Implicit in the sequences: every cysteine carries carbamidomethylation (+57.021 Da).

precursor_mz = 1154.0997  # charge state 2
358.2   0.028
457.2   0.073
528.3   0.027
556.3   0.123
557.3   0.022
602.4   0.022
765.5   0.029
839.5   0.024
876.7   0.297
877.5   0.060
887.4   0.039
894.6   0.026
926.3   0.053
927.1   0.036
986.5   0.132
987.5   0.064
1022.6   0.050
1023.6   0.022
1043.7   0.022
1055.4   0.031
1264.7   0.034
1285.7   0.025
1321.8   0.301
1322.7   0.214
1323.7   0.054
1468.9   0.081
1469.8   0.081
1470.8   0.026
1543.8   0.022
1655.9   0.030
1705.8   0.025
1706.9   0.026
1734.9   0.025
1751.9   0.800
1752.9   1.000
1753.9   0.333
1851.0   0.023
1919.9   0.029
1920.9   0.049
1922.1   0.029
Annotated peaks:
y5 602.4
y6 +Y 765.5
y7 +E 894.6
y8 +Q 1022.6
y10 +LE 1264.7
y11 +G 1321.8
y12 +F 1468.9
y14 +PW 1751.9
y14^2 876.7
y15 +V 1851.0
y15^2 926.3
b4 457.2
b5 +V 556.3
b7 +PW 839.5
b8 +F 986.5
b9 +G 1043.7
b11 +LE 1285.7
b14 +QEY 1705.8
b16 +TL 1919.9
y14-NH3 1734.9
a5 528.3
b5 isotope 557.3
b8 isotope 987.5
y8 isotope 1023.6
y11 isotope 1322.7
y12 isotope 1469.8
b14 isotope 1706.9
y14 isotope 1752.9
Likeliest peptide: VVEEVPWFGLEQEYTLLQK (prob. 0.99)
Modifications: none | Calculated mass: 2306.1835 Da | Error: +0.6 ppm | Share of listed intensity explained: 83% | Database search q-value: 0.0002 | Protein's organism: Ceratopteris richardii

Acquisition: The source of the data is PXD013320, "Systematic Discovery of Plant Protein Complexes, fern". The sample was prepared from Ceratopteris richardii. Experimental condition: run type: fraction series; material: frond extract; extract: native extract, size exclusion chromatography. The digesting enzyme was trypsin. MS/MS acquired on Orbitrap Fusion. Fragment masses are of low resolution, good to about 0.5 m/z.